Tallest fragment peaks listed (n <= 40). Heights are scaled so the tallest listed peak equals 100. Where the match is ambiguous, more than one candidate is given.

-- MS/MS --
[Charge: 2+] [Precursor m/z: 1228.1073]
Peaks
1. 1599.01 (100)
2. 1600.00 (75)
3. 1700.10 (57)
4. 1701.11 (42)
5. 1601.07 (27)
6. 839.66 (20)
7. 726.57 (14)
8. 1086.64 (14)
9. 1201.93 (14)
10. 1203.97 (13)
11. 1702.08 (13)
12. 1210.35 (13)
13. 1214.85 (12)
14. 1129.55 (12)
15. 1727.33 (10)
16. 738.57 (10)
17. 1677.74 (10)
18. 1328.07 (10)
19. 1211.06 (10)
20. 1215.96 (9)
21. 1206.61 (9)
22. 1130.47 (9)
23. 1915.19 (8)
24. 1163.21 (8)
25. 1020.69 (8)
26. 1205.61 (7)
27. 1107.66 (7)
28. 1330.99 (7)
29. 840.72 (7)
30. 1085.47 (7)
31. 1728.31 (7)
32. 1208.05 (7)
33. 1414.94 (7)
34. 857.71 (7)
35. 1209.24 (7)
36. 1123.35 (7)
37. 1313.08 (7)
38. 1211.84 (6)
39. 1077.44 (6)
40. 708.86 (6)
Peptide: LEDIATLTPSSIDEMIQEFFR (prob. 90%)
Chemical formula: C109H171N25O37S; Mass error: +0.5 ppm; Measured neutral mass: 2454.200 Da; Stretches of unproven order: L1-L7, P9-S10, S11-I12, D13-I16, Q17-R21
Peak labels: 726.57: y5; 738.57: b7-H2O; 839.66: y6 or b8-H2O; 857.71: b8; 1214.85: y9; 1215.96: y9 isotope; 1414.94: y11; 1599.01: y13; 1600.00: y13 isotope; 1700.10: y14; 1701.11: y14 isotope

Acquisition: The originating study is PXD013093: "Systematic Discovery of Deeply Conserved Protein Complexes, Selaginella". The sample originates from Selaginella moellendorffii. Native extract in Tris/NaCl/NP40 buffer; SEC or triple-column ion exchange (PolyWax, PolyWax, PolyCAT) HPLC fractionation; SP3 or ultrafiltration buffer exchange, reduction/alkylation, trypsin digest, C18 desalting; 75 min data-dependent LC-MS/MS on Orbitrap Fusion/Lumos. Sample conditions: run type: fraction series; material: green tissue; extract: native protein extract, size exclusion chromatography; fraction: SEC fraction 20. Digested with trypsin. Measured on Orbitrap Fusion Lumos. MS2 resolution: low (0.5 m/z tolerance).